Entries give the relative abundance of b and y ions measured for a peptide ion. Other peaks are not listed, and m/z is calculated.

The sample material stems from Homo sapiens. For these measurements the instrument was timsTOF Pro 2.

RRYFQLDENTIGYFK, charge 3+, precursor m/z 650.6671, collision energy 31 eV
294.181; 80 <y2+>
432.746; 100 <b6++>
490.259; 54 <b7++>
514.266; 46 <y4+>
554.780; 58 <b8++>
611.802; 6 <b9++>
623.341; 39 <b4+>
627.350; 69 <y5+>
662.326; 79 <b10++>
728.398; 73 <y6+>
747.378; 47 <b12++>
828.910; 40 <b13++>
842.441; 48 <y7+>
864.484; 41 <b6+>
897.446; 79 <y14++>
902.444; 91 <b14++>
971.483; 35 <y8+>
1086.510; 21 <y9+>

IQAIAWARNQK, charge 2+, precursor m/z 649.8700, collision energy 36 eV
242.150; 26 <b2+>
275.171; 14 <y2+>
313.187; 100 <b3+>
389.214; 9 <y3+>
426.271; 20 <b4+>
497.308; 12 <b5+>
545.315; 20 <y4+>
616.353; 24 <y5+>
754.425; 11 <b7+>
802.432; 14 <y6+>
873.469; 55 <y7+>
910.526; 20 <b8+>
986.553; 47 <y8+>
1024.569; 12 <b9+>
1057.590; 64 <y9+>
1152.627; 12 <b10+>
1185.649; 9 <y10+>

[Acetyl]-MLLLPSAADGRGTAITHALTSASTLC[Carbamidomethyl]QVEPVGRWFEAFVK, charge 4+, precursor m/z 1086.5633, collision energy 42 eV
287.142; 70 <b2+>
400.226; 30 <b3+>
513.311; 53 <b4+>
610.363; 42 <b5+>
782.420; 50 <y13++>
909.980; 86 <b18++>
1017.046; 64 <b20++>
1077.046; 36 <y18++>
1082.578; 84 <y8+>
1156.081; 49 <y20++>
1190.120; 39 <b24++>
1206.604; 45 <y21++>
1263.146; 100 <y22++>
1298.665; 30 <y23++>
1367.194; 38 <y24++>
1504.763; 45 <b29++>